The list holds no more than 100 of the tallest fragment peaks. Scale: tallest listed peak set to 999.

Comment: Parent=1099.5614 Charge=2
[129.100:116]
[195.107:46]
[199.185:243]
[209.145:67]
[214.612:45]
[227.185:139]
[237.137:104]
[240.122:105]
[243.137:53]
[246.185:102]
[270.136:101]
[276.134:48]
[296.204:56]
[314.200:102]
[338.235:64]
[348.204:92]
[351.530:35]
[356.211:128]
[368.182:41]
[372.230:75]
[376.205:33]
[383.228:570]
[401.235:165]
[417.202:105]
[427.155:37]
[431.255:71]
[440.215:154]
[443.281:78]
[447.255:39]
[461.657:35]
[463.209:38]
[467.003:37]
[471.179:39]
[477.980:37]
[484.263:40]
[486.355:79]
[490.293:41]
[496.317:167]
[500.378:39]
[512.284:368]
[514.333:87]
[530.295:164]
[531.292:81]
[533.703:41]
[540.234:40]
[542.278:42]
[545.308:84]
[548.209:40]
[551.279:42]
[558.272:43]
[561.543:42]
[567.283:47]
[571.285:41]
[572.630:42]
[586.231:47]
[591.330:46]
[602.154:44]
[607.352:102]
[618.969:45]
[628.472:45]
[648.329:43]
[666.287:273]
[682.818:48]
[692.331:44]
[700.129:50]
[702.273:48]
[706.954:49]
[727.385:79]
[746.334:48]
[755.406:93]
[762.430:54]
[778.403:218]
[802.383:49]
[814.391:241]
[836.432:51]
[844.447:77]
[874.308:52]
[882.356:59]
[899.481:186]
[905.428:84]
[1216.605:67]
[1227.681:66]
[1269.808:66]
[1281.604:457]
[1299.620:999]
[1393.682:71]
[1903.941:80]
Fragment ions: [(129.10, "y1-H2O"), (199.19, "a2"), (237.14, "int HV"), (243.14, "int IE"), (246.19, "y2"), (296.20, "b3-H2O"), (314.20, "b3"), (383.23, "y3"), (401.24, "b4"), (417.20, "int SSIE"), (496.32, "b5-H2O"), (512.28, "y4"), (514.33, "b5"), (778.40, "y13++"), (899.48, "y15++"), (1281.60, "y11-H2O"), (1299.62, "y11")]
Proposed peptide: IISSIEQKEETKGNEEHVK (fairly confident)
Mods: none
Theoretical neutral mass: 2197.1226 Da
Mass error: -6.5 ppm
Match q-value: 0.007
Precursor neutral mass: 2197.108 Da

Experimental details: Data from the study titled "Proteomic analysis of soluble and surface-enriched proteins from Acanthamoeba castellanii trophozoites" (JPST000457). Sample conditions: organism: Acanthamoeba castellanii; material: trophozoite cells; method: SDS-PAGE gel bands, nanoESI LC-MS/MS. Proteolytic enzyme: trypsin.